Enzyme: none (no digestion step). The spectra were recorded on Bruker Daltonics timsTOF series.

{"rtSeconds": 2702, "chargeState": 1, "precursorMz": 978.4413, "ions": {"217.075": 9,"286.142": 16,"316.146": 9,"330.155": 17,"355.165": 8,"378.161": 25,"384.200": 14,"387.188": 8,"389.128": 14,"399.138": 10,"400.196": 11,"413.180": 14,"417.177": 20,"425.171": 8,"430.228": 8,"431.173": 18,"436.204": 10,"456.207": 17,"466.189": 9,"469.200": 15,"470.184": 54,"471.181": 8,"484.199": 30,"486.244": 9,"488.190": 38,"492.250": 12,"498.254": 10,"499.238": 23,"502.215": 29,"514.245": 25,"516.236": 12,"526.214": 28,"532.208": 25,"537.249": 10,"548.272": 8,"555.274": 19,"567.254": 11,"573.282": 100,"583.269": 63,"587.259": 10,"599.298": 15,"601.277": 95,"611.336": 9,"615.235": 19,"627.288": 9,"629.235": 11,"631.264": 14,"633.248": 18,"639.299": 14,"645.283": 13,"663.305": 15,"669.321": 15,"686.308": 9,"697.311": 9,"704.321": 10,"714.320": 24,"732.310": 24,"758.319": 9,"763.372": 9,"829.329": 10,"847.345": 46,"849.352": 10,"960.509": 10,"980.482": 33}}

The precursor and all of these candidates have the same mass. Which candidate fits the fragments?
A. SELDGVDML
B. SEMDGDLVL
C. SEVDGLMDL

C fits best. b and y ions matched in the spectrum: 6 for A, 2 for B and 10 for C.

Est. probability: 99%
Explained peaks: 378.161 [y_3], 548.272 [y_5], 663.305 [y_6], 217.075 [b_2], 316.146 [b_3], 431.173 [b_4], 488.190 [b_5], 601.277 [b_6], 732.310 [b_7], 847.345 [b_8], 645.283 [y_6-H2O], 470.184 [b_5-H2O], 583.269 [b_6-H2O], 714.320 [b_7-H2O], 829.329 [b_8-H2O], 573.282 [a_6], 704.321 [a_7], 417.177 [internal DGLM], 471.181 [b_5-H2O M+1]